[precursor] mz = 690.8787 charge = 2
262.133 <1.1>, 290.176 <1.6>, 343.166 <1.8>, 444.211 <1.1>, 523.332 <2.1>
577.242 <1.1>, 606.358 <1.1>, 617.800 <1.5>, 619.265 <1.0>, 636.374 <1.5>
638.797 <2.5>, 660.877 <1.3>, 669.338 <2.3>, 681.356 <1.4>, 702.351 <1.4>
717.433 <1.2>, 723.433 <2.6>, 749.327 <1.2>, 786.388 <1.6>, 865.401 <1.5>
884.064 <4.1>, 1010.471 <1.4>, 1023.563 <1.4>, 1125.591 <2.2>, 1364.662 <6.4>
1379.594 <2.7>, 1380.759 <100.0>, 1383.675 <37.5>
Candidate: VRPAVQPIAC(cam)NR
How sure: 60%
Assigned peaks: b5 at 523.332, y10 at 1125.591, parent at 1380.759

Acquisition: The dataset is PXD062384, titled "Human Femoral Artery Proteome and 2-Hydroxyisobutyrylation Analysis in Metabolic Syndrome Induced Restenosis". Source species: Homo sapiens. Proteins were subjected to digestion with trypsin. MS used: timsTOF Pro. Peaks come from MaxQuant's processed lists, in which most multiply charged fragments are given as 1+.